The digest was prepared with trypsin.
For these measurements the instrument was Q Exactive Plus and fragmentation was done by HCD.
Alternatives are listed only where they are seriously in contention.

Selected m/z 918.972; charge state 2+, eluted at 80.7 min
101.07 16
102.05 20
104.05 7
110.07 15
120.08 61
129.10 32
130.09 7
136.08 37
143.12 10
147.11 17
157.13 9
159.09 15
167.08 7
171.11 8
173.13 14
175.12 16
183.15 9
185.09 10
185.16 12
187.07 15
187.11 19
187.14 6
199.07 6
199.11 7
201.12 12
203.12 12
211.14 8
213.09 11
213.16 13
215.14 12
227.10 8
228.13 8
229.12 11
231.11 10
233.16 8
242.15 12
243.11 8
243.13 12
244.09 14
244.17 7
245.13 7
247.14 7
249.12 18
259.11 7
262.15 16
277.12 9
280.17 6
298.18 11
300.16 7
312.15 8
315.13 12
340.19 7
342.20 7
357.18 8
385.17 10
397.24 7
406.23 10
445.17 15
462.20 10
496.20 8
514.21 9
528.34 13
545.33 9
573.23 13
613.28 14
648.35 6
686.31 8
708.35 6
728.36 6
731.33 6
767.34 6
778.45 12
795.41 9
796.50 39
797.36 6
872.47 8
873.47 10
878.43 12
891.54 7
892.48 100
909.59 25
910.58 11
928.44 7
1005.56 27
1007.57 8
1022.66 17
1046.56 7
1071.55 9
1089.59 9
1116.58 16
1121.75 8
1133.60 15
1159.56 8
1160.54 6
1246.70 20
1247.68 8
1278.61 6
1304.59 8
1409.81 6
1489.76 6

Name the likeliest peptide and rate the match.
EFADQLQIPFLETSAK (0.99)

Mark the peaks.
147.11: y1 | 406.23: y4 | 648.35: y6 | 795.41: y7 | 892.48: y8 | 1005.56: y9 | 1133.60: y10 | 1246.70: y11 | 1489.76: y13 | 277.12: b2 | 129.10: y1-H2O | 130.09: y1-NH3 | 201.12: y2-NH3 | 1116.58: y10-NH3 | 259.11: b2-H2O | 445.17: b4-H2O | 573.23: b5-H2O | 686.31: b6-H2O | 928.44: b8-NH3 | 102.05: a1 | 249.12: a2 | 315.13: ADQ internal | 357.18: DQL internal | 462.20: FADQ internal | 101.07: immonium Q | 120.08: immonium F